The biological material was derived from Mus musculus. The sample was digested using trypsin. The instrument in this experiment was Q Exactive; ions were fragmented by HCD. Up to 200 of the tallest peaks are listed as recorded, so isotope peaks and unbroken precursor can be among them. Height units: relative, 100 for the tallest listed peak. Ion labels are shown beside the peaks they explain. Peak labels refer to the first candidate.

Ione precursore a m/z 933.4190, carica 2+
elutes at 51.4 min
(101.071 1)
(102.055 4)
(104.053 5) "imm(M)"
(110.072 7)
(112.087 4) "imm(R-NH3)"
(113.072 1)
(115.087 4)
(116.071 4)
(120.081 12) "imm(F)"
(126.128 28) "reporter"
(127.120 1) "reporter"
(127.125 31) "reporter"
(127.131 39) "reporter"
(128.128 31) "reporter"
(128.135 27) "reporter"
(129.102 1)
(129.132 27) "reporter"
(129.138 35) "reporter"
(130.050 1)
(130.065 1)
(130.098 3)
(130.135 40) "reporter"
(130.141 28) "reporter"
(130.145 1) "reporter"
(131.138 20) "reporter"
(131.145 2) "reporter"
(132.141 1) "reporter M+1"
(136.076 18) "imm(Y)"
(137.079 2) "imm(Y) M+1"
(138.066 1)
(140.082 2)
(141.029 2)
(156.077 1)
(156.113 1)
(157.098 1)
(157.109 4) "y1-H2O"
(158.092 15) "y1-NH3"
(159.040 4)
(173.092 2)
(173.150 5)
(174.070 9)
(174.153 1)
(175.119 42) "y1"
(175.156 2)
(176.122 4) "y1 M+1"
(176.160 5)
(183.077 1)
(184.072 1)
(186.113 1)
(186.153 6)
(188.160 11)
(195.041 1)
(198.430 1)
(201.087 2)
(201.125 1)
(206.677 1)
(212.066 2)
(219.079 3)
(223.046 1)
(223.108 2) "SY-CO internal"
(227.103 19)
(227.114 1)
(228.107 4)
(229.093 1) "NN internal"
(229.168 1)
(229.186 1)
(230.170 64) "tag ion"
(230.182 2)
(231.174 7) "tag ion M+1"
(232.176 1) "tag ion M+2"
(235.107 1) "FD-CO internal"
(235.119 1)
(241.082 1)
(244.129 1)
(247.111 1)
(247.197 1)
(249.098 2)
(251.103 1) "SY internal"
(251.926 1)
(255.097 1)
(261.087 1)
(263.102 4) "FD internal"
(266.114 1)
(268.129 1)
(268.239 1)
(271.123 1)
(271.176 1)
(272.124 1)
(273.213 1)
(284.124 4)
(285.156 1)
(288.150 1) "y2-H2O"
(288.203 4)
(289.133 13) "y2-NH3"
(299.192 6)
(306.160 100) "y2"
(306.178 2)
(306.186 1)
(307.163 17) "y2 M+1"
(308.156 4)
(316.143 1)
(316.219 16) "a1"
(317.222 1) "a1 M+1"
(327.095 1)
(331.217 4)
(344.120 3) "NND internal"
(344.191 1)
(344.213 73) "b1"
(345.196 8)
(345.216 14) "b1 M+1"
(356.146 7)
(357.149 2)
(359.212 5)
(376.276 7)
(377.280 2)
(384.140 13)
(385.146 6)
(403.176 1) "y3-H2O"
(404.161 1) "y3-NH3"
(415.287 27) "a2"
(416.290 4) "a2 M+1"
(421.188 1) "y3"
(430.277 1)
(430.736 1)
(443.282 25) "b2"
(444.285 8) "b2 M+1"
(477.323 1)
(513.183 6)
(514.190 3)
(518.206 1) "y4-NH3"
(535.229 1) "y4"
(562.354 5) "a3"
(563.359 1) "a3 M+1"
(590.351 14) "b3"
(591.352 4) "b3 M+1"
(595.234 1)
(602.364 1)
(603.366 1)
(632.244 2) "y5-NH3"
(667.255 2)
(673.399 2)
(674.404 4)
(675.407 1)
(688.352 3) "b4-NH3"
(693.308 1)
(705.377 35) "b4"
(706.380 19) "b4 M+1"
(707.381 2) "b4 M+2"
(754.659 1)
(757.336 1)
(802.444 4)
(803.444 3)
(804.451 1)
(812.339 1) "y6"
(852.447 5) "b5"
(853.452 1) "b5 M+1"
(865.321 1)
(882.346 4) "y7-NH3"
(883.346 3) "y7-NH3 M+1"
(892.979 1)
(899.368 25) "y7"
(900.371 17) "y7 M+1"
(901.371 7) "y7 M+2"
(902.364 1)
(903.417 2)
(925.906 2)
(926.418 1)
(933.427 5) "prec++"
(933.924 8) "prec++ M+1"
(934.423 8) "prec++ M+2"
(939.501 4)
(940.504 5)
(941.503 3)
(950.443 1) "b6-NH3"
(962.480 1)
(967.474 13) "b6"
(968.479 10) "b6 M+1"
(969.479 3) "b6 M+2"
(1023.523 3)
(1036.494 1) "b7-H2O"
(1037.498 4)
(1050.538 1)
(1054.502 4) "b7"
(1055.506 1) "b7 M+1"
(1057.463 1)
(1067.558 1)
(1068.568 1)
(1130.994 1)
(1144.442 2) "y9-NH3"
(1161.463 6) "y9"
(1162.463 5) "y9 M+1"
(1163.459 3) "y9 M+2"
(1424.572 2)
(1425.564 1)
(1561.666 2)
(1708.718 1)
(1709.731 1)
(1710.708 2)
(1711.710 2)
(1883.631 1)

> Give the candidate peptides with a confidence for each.
[+229.1629]-NVFDFDSYNNDMR
ID confidence: 99%

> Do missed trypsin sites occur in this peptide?
Zero.

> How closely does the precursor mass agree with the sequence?
The deviation from the calculated m/z of 933.4199 is -1.0 ppm.